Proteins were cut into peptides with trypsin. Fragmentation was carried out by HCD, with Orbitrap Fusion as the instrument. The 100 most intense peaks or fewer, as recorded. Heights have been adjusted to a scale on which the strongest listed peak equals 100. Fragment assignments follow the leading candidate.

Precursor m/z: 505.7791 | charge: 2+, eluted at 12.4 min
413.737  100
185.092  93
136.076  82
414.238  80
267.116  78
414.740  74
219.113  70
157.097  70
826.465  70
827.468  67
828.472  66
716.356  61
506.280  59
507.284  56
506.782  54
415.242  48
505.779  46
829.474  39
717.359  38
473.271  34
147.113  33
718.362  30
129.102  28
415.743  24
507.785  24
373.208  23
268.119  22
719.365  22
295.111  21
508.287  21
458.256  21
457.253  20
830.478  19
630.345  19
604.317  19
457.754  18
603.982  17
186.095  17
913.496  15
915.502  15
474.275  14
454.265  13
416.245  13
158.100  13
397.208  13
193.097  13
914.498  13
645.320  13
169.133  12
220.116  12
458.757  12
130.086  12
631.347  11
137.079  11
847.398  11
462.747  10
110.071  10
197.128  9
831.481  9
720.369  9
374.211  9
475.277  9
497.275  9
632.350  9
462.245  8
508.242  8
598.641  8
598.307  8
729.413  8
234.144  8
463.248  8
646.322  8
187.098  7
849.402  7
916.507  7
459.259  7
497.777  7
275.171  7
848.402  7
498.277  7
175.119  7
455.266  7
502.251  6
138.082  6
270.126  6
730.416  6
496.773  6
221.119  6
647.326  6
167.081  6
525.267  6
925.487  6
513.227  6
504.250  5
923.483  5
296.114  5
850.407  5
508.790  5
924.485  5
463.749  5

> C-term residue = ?
Lysine (K)

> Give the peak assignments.
147.113 is y1 | 373.208 is y3 | 502.251 is y4 | 630.345 is y5 | 729.413 is y6 | 826.465 is y7 | 413.737 is y7^2 | 913.496 is y8 | 457.253 is y8^2 | 185.092 is b2 | 129.102 is y1-H2O | 130.086 is y1-NH3 | 167.081 is b2-H2O | 157.097 is a2 | 496.773 is prec-H2O^2 | 505.779 is prec^2 | 454.265 is internal-PVKE | 158.100 is a2 iso1 | 186.095 is b2 iso1 | 374.211 is y3 iso1 | 414.238 is y7^2 iso1 | 414.740 is y7^2 iso2 | 415.242 is y7^2 iso3 | 455.266 is internal-PVKE iso1 | 457.754 is y8^2 iso1 | 458.256 is y8^2 iso2 | 458.757 is y8^2 iso3 | 506.280 is prec^2 iso1 | 506.782 is prec^2 iso2 | 507.284 is prec^2 iso3 | 631.347 is y5 iso1 | 632.350 is y5 iso2 | 730.416 is y6 iso1 | 827.468 is y7 iso1 | 828.472 is y7 iso2 | 829.474 is y7 iso3 | 914.498 is y8 iso1 | 915.502 is y8 iso2 | 916.507 is y8 iso3

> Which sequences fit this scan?
PSPVKEPEK [0.99]

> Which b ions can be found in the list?
b2.

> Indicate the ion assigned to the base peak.
For m/z 413.737, the assignment is y7^2: the last 7 residues (PVKEPEK), charge 2+.